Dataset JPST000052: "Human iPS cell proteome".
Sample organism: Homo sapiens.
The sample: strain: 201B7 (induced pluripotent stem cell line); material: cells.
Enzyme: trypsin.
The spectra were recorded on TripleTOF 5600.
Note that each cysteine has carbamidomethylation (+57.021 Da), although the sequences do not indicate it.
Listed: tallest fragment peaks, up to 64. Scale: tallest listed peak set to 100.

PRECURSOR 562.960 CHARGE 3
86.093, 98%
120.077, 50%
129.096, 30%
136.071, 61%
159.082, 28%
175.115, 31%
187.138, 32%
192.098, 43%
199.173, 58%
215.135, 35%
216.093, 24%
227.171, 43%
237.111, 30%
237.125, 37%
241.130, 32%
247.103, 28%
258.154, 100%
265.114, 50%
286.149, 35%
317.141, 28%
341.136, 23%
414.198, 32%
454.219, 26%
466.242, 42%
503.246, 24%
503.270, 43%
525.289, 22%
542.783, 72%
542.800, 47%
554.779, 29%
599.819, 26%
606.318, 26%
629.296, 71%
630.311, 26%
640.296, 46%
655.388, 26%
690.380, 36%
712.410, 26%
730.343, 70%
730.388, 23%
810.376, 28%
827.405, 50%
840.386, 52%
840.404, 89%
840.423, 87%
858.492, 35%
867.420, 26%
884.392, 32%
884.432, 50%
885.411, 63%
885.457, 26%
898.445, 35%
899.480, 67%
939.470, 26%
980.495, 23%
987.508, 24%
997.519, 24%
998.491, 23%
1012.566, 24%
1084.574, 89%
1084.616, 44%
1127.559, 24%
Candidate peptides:
* ITSQIFIGPTYYQR 0.90
Modified residues: none
Elemental formula: C79H119N19O22
Theoretical neutral mass: 1685.8777 Da
Matched intensity: 19%
Cleavages seen: 6 of 13
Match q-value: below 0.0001
Source protein: DNA-directed RNA polymerase II subunit RPB2 (POLR2B, P30876)
Location: 1037-1050
Species: Homo sapiens
Order not shown by the fragments: I1-F6, Y12-R14
What each peak is:
286.149: y2-NH3
414.198: y6++
466.242: y3
629.296: y4
690.380: b6
730.343: y5
810.376: y6-NH3
827.405: y6
884.432: y7
980.495: y8-NH3
997.519: y8
1127.559: y9-NH3